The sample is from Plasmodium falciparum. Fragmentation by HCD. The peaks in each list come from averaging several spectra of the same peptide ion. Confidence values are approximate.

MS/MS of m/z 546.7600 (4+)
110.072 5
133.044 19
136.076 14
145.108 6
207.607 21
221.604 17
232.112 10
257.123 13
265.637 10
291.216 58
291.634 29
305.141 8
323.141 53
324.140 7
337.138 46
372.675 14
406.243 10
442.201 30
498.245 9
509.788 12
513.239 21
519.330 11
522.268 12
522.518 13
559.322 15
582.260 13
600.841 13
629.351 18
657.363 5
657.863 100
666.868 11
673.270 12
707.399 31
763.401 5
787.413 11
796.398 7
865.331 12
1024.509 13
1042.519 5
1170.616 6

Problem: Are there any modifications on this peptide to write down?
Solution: Yes. The peptide carries the following: an iTRAQ 4-plex tag on the N-terminus, carbamidomethylation on C1, carbamidomethylation on C4, phosphorylation on T8 and an iTRAQ 4-plex tag on K16.

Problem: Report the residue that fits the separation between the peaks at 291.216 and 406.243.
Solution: The spacing comes out at 115.027. That corresponds to aspartate (D), residue mass 115.027.

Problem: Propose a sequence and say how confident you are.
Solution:
#1 [+144.1021]-C[+57.0215]HAC[+57.0215]VGGT[+79.9663]VVREDIDK[+144.1021]: 99%

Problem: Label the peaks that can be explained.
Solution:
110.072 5 imm H
133.044 19 imm C(cam)
136.076 14 none
145.108 6 whole tag
207.607 21 none
221.604 17 b2++
232.112 10 none
257.123 13 b3++
265.637 10 none
291.216 58 y1
291.634 29 none
305.141 8 b1
323.141 53 none
324.140 7 none
337.138 46 b4++
372.675 14 none
406.243 10 y2
442.201 30 b2
498.245 9 none
509.788 12 y7++
513.239 21 b3
519.330 11 y3
522.268 12 precursor-H3PO4++++
522.518 13 precursor-H3PO4++++ isotope
559.322 15 y8++
582.260 13 none
600.841 13 y9-H3PO4++
629.351 18 y10-H3PO4++
657.363 5 none
657.863 100 y11-H3PO4++
666.868 11 none
673.270 12 b4
707.399 31 y12-H3PO4++
763.401 5 y5
787.413 11 y13-H3PO4++
796.398 7 none
865.331 12 none
1024.509 13 none
1042.519 5 none
1170.616 6 none

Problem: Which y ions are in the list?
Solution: y1, y2, y3, y5, y7 and y8.

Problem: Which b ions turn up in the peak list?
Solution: b1, b2, b3 and b4.